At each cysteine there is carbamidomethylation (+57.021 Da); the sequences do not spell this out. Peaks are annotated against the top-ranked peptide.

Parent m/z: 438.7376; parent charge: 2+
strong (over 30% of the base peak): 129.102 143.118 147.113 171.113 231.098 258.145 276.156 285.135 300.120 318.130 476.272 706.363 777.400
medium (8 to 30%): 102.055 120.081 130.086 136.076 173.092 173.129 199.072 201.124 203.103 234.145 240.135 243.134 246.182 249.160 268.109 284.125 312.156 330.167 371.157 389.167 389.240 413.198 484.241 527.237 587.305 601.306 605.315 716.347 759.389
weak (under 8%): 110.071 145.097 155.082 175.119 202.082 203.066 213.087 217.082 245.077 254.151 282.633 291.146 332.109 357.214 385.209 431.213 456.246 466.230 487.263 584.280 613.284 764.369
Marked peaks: 147.113 = y1 +K; 276.156 = y2 +E; 389.240 = y3 +L; 476.272 = y4 +S; 605.315 = y5 +E; 706.363 = y6 +T; 777.400 = y7 +A; 171.113 = b2 +VA; 129.102 = y1-H2O; 130.086 = y1-NH3; 258.145 = y2-H2O; 587.305 = y5-H2O; 759.389 = y7-H2O; 254.151 = b3-H2O; 143.118 = a2; 145.097 = int(AT-CO); 155.082 = int(AT-H2O); 173.092 = int(AT); 173.129 = int(SL-CO); 199.072 = int(ES-H2O); 201.124 = int(SL); 203.103 = int(TE-CO); 213.087 = int(TE-H2O); 217.082 = int(ES); 231.098 = int(TE); 243.134 = int(LE); 300.120 = int(TES-H2O); 312.156 = int(ESL-H2O); 318.130 = int(TES); 330.167 = int(ESL); 389.167 = int(ATES); 431.213 = int(TESL); 102.055 = Imm-E
Top hit: VATESLEK
Confidence: 99%
Mods: none
Calculated monoisotopic mass: 875.4600 Da
Error: +0.7 ppm
Intensity explained: 72%
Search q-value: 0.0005
Protein's organism: Fusobacterium nucleatum
Neutral mass: 875.461 Da
Stretches of unproven order: none

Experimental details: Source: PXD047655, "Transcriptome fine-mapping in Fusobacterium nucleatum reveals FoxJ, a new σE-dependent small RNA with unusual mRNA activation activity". The sample derives from Fusobacterium nucleatum subsp. nucleatum ATCC 23726. The study maps transcript 5' and 3' ends in Fusobacterium nucleatum and characterises FoxJ, a sigma E-dependent small RNA. Proteomics compared cells overexpressing FoxJ from a plasmid with empty-plasmid controls, by analysis of an excised SDS gel band and by label-free total proteome analysis. The sample: strain: ATCC 23726; material: cells; genome: NZ_CP028109.1. The proteins were cleaved with trypsin. Instrument = Orbitrap Fusion; fragmentation = HCD.